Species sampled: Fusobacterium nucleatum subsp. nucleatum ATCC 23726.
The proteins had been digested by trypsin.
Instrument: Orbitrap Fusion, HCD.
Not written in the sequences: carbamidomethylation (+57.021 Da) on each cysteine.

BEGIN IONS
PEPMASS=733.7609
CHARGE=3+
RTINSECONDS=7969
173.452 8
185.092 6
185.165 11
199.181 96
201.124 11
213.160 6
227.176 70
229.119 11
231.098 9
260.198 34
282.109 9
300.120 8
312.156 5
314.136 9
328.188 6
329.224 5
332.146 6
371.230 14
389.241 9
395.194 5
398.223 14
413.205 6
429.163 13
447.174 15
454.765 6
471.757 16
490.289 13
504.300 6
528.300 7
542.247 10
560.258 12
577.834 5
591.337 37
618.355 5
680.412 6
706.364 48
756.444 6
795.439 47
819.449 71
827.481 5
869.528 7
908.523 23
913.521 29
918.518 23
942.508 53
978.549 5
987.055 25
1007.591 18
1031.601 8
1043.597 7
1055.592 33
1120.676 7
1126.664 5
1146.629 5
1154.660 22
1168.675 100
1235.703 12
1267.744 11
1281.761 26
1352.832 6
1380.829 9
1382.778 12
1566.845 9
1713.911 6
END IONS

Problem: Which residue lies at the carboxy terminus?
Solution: K, that is, lysine.

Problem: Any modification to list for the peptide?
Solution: No modification to report.

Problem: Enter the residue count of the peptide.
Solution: Length: 19 residues.

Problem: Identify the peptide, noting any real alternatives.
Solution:
* ILFPIREIADLVIDTTEIK	99%

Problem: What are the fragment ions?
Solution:
m/z 185.165: int. LV-CO
m/z 199.181: a2
m/z 201.124: int. DL-CO
m/z 213.160: int. LV
m/z 227.176: b2
m/z 229.119: int. DL
m/z 231.098: int. TE
m/z 260.198: y2
m/z 314.136: int. TTE-H2O
m/z 328.188: int. DLV
m/z 332.146: int. TTE
m/z 371.230: y3-H2O
m/z 389.241: y3
m/z 447.174: int. DTTE
m/z 490.289: y4
m/z 591.337: y5
m/z 680.412: int. PIREIA
m/z 706.364: y6
m/z 819.449: y7
m/z 869.528: b7
m/z 913.521: y16++
m/z 918.518: y8
m/z 978.549: y17-NH3++
m/z 987.055: y17++
m/z 1031.601: y9
m/z 1043.597: y18++
m/z 1146.629: y10
m/z 1168.675: b10
m/z 1281.761: b11
m/z 1352.832: a12
m/z 1380.829: b12

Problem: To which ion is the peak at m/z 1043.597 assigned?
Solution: At m/z 1043.597 the ion is y18++, which denotes the last 18 residues (LFPIREIADLVIDTTEIK), charge 2+.

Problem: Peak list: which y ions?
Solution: y2, y3, y4, y5, y6, y7, y8, y9, y10, y16, y17 and y18.

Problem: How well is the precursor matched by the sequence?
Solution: The expected m/z is 733.7594, making the error +2.1 ppm.